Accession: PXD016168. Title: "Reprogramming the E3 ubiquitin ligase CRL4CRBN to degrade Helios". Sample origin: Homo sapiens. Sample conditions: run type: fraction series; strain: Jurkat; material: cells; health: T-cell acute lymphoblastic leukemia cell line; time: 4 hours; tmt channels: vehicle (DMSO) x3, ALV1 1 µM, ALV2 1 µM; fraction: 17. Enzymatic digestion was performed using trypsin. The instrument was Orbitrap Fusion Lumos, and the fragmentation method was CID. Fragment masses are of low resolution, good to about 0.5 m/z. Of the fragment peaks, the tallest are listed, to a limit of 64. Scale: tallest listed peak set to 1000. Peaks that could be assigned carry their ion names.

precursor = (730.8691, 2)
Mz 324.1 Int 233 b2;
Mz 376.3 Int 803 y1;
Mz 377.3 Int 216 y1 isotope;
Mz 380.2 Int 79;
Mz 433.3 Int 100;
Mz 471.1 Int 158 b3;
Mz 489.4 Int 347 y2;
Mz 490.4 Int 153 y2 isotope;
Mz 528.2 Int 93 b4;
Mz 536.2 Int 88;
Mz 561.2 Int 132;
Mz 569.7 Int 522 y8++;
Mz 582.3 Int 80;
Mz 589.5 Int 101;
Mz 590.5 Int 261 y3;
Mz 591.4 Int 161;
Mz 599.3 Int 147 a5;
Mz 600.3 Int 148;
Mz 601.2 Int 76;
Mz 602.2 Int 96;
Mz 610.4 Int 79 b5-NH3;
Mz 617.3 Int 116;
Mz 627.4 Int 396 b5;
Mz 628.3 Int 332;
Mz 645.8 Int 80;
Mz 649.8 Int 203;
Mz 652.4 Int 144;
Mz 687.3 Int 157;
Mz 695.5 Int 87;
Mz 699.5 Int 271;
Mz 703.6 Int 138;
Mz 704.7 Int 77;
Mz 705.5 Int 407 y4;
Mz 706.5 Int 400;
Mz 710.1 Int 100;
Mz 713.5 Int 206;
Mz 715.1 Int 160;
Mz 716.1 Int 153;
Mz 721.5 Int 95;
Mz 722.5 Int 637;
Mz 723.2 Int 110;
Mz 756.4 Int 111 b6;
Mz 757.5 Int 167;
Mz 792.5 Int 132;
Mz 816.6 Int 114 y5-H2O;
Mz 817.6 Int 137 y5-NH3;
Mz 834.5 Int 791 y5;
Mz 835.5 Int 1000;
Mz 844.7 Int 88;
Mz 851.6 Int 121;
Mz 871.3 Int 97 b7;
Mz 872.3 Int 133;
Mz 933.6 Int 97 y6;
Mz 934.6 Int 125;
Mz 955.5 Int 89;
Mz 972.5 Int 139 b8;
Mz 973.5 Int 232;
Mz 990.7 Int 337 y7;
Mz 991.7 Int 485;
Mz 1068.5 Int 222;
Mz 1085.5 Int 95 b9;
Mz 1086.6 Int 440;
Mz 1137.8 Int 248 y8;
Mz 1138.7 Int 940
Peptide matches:
#1 YC[Carbamidomethyl]FGVEDTLK[TMT6plex]: very strong
PTMs: carbamidomethylation on C2 and a TMT 6/10/11-plex tag on K10
Molecular formula: C63[13C]4H102N13[15N]O20S
Theoretical neutral mass: 1459.7220 Da
Error: +1.1 ppm
Explained intensity: 41%
Bonds covered: 8 of 9
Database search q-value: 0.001
From protein: Eukaryotic peptide chain release factor subunit 1 (ETF1, P62495)
Taxon: Homo sapiens
Measured neutral mass: 1459.724 Da
Order not shown by the fragments: Y1-C2